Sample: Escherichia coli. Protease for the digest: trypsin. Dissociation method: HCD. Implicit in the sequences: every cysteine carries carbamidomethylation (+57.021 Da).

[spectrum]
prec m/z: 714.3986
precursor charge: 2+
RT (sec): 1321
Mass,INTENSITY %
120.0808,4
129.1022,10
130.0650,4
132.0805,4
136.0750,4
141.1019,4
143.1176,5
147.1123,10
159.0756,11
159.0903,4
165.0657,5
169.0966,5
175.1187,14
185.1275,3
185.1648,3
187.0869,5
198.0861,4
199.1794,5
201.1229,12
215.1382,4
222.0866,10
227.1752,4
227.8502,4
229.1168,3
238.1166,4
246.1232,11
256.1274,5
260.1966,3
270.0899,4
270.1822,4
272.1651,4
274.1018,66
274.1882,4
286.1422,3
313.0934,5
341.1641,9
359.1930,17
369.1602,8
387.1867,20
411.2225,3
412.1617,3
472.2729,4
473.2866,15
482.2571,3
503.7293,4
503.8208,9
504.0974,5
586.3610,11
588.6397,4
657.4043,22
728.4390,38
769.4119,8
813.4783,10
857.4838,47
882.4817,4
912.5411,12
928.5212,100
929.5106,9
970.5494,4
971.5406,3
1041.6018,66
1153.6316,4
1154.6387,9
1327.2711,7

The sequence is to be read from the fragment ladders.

Precursor m/z 714.3986, charge 2+, neutral mass 1426.783 Da.

The y ladder begins at 19.018 (water plus a proton) and is read from the C-terminus:
y1 175.1187: +156.1009 = R
y ion 473.2866: +298.1679 = an unread stretch
y ion 586.3610: +113.0744 = L/I
y ion 657.4043: +71.0433 = A
y ion 728.4390: +71.0347 = A
y ion 857.4838: +129.0448 = E
y ion 928.5212: +71.0374 = A
y ion 1041.6018: +113.0806 = L/I
Difference between MH+ and the last y ion: 386.19 = an unread stretch

With a proton (1.007) as the starting point, the b ladder from the N-terminus reads:
b2 159.0756: +158.0683 = maybe A + S, or G + T; order not shown
b3 274.1018: +115.0262 = D
b4 387.1867: +113.0849 = L/I

From these steps alone: <gap 158.0683>DLLAEAAL<gap 298.1679>R. Each L may be isoleucine.

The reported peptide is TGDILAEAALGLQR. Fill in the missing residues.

158.0683: TG, 158.069 by calculation
298.1679: GLQ, 298.164 by calculation
Calculated mass 1426.778 Da; observed 1426.783 Da.

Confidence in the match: 0.99
Matched peaks: 159.0756 [b(2)] | 175.1187 [y(1)] | 185.1275 [int. LA] | 199.1794 [int. IL-CO] | 201.1229 [int. DI-CO] | 227.1752 [int. IL] | 229.1168 [int. DI] | 274.1018 [b(3)] | 359.1930 [a(4)] | 387.1867 [b(4)] | 473.2866 [y(4)] | 482.2571 [b(5)-H2O] | 586.3610 [y(5)] | 657.4043 [y(6)] | 728.4390 [y(7)] | 857.4838 [y(8)] | 928.5212 [y(9)] | 1041.6018 [y(10)]